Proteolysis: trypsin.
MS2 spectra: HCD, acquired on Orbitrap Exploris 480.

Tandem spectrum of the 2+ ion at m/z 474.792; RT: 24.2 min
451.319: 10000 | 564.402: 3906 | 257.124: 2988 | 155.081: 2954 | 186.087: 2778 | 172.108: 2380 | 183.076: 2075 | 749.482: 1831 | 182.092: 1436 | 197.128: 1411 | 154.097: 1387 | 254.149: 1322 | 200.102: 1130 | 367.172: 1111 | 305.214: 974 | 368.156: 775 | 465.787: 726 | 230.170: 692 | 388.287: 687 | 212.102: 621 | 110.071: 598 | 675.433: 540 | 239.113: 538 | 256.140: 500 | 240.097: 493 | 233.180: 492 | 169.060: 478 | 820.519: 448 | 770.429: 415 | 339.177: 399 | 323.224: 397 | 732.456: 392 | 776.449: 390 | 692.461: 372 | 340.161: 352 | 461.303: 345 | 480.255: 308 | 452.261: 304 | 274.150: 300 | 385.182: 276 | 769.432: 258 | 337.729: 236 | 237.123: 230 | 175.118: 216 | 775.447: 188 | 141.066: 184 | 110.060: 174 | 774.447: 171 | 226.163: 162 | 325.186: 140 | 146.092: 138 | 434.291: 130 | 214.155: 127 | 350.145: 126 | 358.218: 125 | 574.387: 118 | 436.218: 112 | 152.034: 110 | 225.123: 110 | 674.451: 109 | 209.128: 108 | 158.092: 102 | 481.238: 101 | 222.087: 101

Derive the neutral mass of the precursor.
Mass (neutral) 947.569 Da, computed as (m/z − 1.00728) × 2.

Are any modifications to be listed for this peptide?
Yes, the peptide carries a TMTpro tag on K7.

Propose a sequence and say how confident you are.
  QGAAGLK(tmtpro), probability 0.98

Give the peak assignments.
y1 = 451.319; y2 = 564.402; b3 = 257.124; b2 = 186.087; int GAA = 200.102; b5-H2O = 367.172; cleaved tag = 305.214; b5-NH3 = 368.156; prec-H2O++ = 465.787; y4-NH3 = 675.433; b3-H2O = 239.113; b3-NH3 = 240.097; b2-NH3 = 169.060; y6 = 820.519; y4 = 692.461; b6-H2O = 480.255; b5 = 385.182; y1-NH3 = 434.291; y4-H2O = 674.451; a2 = 158.092; b6-NH3 = 481.238

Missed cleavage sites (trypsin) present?
No missed cleavages.

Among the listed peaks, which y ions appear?
y1, y2, y4 and y6.